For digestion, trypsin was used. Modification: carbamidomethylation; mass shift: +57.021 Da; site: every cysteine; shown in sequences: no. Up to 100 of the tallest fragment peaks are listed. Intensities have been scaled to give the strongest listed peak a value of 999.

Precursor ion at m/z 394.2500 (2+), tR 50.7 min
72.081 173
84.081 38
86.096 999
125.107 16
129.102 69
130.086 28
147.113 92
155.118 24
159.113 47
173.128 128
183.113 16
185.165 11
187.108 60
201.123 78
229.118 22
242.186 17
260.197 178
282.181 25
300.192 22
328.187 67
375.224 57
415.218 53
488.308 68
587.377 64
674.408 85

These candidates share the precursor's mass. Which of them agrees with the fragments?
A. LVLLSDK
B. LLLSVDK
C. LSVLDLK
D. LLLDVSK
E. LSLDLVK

C
The b and y ions that match come to 2 for A, 2 for B, 8 for C, 2 for D and 4 for E.

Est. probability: 0.99
Peaks accounted for:
* 147.113 = y1
* 260.197 = y2
* 375.224 = y3
* 488.308 = y4
* 587.377 = y5
* 674.408 = y6
* 201.123 = b2
* 300.192 = b3
* 129.102 = y1-18
* 130.086 = y1-17
* 242.186 = y2-18
* 183.113 = b2-18
* 282.181 = b3-18
* 173.128 = a2
* 159.113 = internal SV-28
* 187.108 = internal SV
* 229.118 = internal LD
* 328.187 = internal VLD
* 415.218 = internal SVLD
* 72.081 = Imm-V
* 84.081 = Imm-K-17
* 86.096 = Imm-L/I